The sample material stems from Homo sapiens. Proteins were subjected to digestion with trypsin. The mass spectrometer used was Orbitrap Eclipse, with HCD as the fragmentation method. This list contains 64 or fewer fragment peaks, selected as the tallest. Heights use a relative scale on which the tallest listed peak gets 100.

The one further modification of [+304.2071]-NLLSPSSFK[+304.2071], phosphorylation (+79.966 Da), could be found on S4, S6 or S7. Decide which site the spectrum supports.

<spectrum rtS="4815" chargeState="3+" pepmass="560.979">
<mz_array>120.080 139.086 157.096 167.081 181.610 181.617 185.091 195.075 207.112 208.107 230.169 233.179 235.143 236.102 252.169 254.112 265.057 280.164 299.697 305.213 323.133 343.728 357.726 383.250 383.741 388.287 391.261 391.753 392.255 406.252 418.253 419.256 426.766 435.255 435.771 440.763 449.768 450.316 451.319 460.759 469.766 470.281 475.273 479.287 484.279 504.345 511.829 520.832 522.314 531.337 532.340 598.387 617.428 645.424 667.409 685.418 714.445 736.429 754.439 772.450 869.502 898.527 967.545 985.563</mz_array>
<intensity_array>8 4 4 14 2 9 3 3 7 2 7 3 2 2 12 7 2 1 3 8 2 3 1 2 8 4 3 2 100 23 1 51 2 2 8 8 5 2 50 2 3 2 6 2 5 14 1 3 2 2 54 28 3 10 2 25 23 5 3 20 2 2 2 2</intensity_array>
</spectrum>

The answer is S4, corresponding to [+304.2071]-NLLS[+79.9663]PSSFK[+304.2071]. Supporting ion data: y5²⁺ at 435.255, y4 at 772.450 and y5 at 869.502. Fit: S4, not S6. S4, not S7, is consistent with y5²⁺ at 435.255, y3 at 685.418 and y4 at 772.450.

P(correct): 0.99
Marked peaks: immonium F = 120.080, int(PS-CO) = 157.096, int(PS-H2O) = 167.081, int(PS) = 185.091, int(S[+79.9663]P) = 265.057, y2²⁺ = 299.697, cleaved tag = 305.213, a1 = 391.261, b1 = 419.256, y5²⁺ = 435.255, y1 = 451.319, y6-H3PO4²⁺ = 469.766, a2 = 504.345, b2 = 532.340, y2 = 598.387, a3 = 617.428, b3 = 645.424, y3-H2O = 667.409, y3 = 685.418, b4-H3PO4 = 714.445, y4-H2O = 754.439, y4 = 772.450, y5 = 869.502, b6-H3PO4 = 898.527, b7-H3PO4 = 985.563